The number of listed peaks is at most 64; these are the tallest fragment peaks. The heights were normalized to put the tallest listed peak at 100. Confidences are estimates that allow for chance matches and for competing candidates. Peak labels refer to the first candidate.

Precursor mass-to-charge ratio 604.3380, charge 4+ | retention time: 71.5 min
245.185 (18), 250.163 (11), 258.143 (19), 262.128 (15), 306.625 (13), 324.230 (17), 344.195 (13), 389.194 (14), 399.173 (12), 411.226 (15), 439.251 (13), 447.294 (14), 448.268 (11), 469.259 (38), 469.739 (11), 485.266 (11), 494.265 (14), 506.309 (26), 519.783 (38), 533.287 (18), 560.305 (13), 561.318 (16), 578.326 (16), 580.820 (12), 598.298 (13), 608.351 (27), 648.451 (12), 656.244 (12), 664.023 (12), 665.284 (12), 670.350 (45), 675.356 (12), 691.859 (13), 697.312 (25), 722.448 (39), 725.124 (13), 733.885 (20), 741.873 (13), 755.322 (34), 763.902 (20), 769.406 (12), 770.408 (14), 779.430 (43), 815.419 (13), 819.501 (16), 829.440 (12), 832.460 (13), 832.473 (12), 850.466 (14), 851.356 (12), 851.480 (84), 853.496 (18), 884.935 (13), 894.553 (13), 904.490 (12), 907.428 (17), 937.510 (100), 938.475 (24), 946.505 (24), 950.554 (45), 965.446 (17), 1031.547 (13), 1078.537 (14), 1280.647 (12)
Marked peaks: 533.287 = y5, 670.350 = y6, 769.406 = y7, 937.510 = y9, 469.259 = y9^2+, 519.783 = y10^2+, 741.873 = y14^2+, 819.501 = b8, 258.143 = y5-H2O^2+, 506.309 = b10-H2O^2+
Candidate: LLVTLAAHLPAEFTPAVHASLDK (good)
Modifications: none
Share of listed intensity explained: 25%
Cleavages seen: 7 of 22
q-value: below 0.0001
From protein: Hemoglobin subunit alpha (HBA1, P69905)
Position in protein: 106-128
Taxon: Homo sapiens
Cleavage: one end was not made by the enzyme
Order taken from the database: L1-H8, P10-F13, P15-A16, A19-K23

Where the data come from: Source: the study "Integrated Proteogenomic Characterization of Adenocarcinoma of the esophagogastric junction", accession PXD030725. Source organism: Homo sapiens. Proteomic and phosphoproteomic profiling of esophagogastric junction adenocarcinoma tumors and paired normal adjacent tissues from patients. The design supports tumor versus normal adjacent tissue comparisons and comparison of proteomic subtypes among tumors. Recorded for this sample: material: esophagogastric junction tissue. Peptides were generated by digestion with trypsin. MS used: autoflex.